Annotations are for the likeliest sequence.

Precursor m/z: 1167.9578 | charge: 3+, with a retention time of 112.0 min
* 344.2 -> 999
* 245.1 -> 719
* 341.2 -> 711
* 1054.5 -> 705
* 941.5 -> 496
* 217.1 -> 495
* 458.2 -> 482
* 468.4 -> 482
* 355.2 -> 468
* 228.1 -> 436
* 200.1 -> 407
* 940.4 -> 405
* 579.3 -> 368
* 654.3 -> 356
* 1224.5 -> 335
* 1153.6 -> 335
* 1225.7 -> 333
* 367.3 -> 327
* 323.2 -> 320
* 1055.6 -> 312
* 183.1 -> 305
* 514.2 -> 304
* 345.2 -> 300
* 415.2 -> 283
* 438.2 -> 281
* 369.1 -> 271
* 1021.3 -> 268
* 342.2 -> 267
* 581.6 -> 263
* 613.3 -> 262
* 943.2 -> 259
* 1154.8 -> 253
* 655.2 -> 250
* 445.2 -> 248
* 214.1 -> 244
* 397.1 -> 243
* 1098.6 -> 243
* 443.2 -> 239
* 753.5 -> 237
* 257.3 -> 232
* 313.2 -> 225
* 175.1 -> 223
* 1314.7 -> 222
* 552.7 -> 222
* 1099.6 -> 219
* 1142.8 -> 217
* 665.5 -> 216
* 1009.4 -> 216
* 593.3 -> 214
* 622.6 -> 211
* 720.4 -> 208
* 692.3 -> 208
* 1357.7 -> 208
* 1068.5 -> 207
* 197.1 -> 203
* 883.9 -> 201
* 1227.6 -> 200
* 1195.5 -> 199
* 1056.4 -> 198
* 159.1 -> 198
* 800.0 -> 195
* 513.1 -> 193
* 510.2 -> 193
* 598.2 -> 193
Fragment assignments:
ion	m/z
y(1) +R	175.1
y(3) +GL	345.2
y(4) +L	458.2
y(9)	940.4
y(10) +N	1054.5
y(11) +V	1153.6
y(17)++	883.9
b(7)	654.3
b(4)-H2O	369.1
y(12) or b(25)++	1224.5
y(10) iso1	1055.6
y(11) iso1	1154.8
Proposed sequence: LGSEPAVVALIAEGENDAVPFVVAVNPAAQDLGLR
How sure: 90%
PTMs: none
Chemical formula: C156H253N41O50
Protein match: Alanine--tRNA ligase (alaS, A0QWQ4)
Residues: 815-849
Precursor neutral mass: 3500.852 Da

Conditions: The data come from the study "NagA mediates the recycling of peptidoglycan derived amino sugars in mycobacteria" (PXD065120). Material from Mycolicibacterium smegmatis was analysed. Digestion of the proteins employed trypsin. Measurements were performed with Orbitrap Fusion as the instrument. Expect fragment mass errors of up to 0.5 m/z.